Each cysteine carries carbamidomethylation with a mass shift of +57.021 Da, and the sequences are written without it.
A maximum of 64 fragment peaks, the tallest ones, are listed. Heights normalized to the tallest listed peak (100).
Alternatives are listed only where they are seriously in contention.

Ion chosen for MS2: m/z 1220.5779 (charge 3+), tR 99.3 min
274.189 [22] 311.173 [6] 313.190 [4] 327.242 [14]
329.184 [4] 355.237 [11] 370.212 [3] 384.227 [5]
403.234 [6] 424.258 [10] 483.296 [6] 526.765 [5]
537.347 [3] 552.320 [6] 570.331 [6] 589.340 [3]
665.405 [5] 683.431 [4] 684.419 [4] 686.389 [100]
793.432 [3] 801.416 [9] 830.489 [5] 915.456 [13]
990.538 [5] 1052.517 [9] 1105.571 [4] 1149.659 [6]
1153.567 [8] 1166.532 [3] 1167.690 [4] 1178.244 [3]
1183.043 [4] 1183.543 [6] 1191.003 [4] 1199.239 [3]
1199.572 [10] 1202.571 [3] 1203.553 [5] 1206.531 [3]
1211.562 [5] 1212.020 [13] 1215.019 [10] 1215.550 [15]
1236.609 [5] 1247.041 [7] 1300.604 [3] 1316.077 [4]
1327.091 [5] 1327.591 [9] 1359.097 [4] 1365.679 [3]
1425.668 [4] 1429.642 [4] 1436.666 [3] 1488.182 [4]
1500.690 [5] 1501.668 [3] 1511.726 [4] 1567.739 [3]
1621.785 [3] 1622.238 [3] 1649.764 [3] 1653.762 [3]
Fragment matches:
274.189: y_2 +VR
403.234: y_3 +E
589.340: y_5 +SV
686.389: y_6 +P
801.416: y_7 +D
915.456: y_8 +N
1052.517: y_9 +H
526.765: y_9^2
1153.567: y_10 +T
1300.604: y_11 +M[Oxidation]
1429.642: y_12 +E
1500.690: y_13 +A
1247.041: y_22^2
1359.097: y_24^2 +SH
355.237: b_4
483.296: b_5 +Q
570.331: b_6 +S
830.489: b_8 +IF
1236.609: y_11-CH4SO
1567.739: y_14-CH4SO
1327.091: y_24-CH4SO^2
552.320: b_6-H2O
665.405: b_7-H2O
1149.659: b_11-H2O
327.242: a_4
311.173: int(IQS-H2O)
313.190: int(AIQ)
329.184: int(IQS)
384.227: int(AAIQ)
1327.591: y_24-CH4SO^2+i
Proposed sequence: VAAIQSIFISHPTGEMM[Oxidation]QAMAEM[Oxidation]THNDPSVEVR
Assignment confidence: speculative
Next best: VAAIQSIFISHPTGEM[Oxidation]MQAMAEM[Oxidation]THNDPSVEVR [speculative]; VAAIQSIFISHPTGEMMQAM[Oxidation]AEM[Oxidation]THNDPSVEVR [speculative]
Observed mass: 3658.712 Da

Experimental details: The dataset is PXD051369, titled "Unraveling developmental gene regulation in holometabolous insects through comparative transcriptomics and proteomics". The sample was obtained from Bombyx mori. Conditions of this sample: material: whole animal; time: egg, freshly laid (white); stage: egg. The digesting enzyme was trypsin. For these measurements the instrument was Orbitrap Exploris 480 and fragmentation was done by HCD.